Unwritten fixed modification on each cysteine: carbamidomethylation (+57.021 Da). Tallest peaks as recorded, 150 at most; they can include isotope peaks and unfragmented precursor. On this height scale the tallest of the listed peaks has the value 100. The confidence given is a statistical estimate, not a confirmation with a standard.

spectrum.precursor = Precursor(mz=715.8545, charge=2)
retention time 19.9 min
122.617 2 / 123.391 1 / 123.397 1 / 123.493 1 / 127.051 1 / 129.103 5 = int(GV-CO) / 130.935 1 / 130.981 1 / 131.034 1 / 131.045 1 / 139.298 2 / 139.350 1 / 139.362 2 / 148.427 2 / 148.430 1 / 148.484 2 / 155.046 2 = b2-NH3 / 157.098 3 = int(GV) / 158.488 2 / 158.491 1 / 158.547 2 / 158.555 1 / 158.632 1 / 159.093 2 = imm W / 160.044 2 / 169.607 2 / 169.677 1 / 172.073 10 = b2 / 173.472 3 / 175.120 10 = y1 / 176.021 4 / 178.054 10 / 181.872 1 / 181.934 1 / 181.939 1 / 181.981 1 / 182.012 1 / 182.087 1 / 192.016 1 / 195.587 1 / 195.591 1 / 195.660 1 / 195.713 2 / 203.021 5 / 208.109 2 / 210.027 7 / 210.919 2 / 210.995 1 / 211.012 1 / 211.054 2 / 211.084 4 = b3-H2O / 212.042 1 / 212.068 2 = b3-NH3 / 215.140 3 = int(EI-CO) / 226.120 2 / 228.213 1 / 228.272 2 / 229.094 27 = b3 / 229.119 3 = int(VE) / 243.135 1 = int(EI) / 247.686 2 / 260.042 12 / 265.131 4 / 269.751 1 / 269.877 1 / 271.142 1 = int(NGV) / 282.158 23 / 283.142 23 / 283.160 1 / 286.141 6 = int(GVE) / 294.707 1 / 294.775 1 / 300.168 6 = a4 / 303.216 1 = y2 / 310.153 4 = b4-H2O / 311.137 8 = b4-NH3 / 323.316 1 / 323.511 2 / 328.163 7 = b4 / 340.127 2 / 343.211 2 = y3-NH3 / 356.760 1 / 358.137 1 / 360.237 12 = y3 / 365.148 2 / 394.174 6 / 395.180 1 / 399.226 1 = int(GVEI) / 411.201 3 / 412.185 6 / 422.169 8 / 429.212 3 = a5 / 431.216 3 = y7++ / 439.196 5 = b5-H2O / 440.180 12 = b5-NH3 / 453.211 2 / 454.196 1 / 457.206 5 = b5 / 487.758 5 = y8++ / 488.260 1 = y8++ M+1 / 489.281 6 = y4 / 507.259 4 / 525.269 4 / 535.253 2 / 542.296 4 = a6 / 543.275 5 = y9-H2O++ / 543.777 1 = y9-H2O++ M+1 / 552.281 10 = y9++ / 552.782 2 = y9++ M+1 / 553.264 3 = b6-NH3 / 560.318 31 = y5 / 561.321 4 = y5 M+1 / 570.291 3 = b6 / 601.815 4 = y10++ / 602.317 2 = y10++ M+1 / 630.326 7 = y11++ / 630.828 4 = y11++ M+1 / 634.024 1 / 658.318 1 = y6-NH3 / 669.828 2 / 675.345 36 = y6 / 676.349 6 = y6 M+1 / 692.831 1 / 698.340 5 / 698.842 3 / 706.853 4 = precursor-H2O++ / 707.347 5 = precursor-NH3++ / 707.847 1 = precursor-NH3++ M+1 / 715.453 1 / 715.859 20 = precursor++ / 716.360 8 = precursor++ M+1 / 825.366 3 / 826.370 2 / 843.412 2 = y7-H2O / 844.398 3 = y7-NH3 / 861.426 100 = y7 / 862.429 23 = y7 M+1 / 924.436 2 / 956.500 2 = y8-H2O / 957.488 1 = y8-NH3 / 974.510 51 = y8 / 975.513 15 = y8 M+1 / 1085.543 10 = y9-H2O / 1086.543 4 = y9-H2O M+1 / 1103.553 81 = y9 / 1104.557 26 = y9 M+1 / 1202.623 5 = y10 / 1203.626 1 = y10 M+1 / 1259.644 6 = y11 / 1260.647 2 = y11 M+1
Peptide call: GNGVEIWDAEGKR
Probability correct: 0.99
Competing matches: none
Modifications: none
Chemical formula: C61H95N19O21
Explained intensity: 74%
Bond coverage: 11 of 12
Organism: Kuenenia stuttgartiensis

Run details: Organism: Candidatus Kuenenia stuttgartensis. Recorded for this sample: run type: fraction series; strain: CSTR1; material: cell extract; extract: size exclusion fraction F17 (0.5 mL); fraction: F17. Digest: trypsin. Fragmentation: HCD; instrument: Orbitrap Fusion.